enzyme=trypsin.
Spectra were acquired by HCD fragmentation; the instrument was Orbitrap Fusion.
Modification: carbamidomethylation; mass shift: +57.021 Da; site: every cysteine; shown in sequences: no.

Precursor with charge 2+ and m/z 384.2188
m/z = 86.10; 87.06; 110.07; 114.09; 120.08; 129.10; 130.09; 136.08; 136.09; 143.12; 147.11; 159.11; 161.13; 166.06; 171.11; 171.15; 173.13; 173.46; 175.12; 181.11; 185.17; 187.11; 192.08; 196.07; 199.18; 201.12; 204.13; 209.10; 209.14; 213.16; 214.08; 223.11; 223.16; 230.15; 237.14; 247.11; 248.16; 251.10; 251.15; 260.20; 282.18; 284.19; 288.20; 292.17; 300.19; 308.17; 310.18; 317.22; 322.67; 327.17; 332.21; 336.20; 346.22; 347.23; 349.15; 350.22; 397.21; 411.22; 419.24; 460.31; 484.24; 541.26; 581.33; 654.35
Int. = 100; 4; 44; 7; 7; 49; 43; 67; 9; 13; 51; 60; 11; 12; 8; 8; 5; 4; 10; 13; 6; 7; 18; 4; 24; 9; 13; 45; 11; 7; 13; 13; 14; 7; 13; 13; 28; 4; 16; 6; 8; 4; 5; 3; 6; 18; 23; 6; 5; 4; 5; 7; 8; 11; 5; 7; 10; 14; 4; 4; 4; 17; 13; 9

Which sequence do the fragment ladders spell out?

With a charge of 2+, the precursor at m/z 384.2188 amounts to 766.423 Da as a neutral molecule.

y ladder as read from the C-terminus, with water plus a proton (19.018) as the base:
y1 147.11: +128.09 = K
y2 310.18: +163.07 = Y
y3 397.21: +87.03 = S
y4 484.24: +87.03 = S
y5 541.26: +57.02 = G
y6 654.35: +113.09 = L/I
Final y -> MH+: 113.08 = L/I

ILGSSYK is the matched peptide, and its calculated mass is 766.423 Da. Caveat: nothing in these steps tells L from I.

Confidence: 99%
Annotation: 147.11 -> y1+, 310.18 -> y2+, 397.21 -> y3+, 484.24 -> y4+, 541.26 -> y5+, 654.35 -> y6+, 129.10 -> y1-H2O+, 130.09 -> y1-NH3+, 292.17 -> y2-H2O+, 199.18 -> a2+, 86.10 -> immonium L/I, 136.08 -> immonium Y